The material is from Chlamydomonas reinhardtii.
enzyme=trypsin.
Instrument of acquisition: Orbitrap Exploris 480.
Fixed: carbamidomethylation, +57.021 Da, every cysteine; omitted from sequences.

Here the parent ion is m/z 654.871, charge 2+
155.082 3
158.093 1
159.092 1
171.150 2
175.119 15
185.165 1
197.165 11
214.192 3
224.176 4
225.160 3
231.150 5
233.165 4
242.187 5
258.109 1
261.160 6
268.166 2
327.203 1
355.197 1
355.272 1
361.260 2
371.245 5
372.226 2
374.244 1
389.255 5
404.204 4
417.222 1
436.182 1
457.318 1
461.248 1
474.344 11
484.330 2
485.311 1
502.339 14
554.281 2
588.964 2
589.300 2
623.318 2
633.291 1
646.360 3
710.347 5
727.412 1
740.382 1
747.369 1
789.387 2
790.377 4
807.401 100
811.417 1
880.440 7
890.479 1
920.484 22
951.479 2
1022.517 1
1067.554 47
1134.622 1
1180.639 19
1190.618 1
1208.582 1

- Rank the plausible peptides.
  KLFLPSGLYDR
Est. probability: 99%

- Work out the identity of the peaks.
  158.09,y1-NH3
175.12,y1
214.19,a2
224.18,b2-H2O
225.16,b2-NH3
233.17,int LF-CO
242.19,b2
261.16,int LF
355.20,int LPSG
361.26,a3
371.25,b3-H2O
372.23,b7²⁺
374.24,int LFL
389.26,b3
404.20,y7²⁺
436.18,y3-NH3
474.34,a4
484.33,b4-H2O
485.31,b4-NH3
502.34,b4
623.32,y5
633.29,int PSGLYD
646.36,prec-NH3²⁺
710.35,y6
789.39,y7-H2O
790.38,y7-NH3
807.40,y7
920.48,y8
1067.55,y9
1134.62,b10
1180.64,y10

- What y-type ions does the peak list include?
  y1, y5, y6, y7, y8, y9 and y10.

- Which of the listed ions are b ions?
  b2, b3, b4, b7 and b10.

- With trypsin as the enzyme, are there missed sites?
  Uncut after K1; total 1.

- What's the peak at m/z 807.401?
  What appears at m/z 807.401 is y7, namely the last 7 residues (PSGLYDR), charge 1+.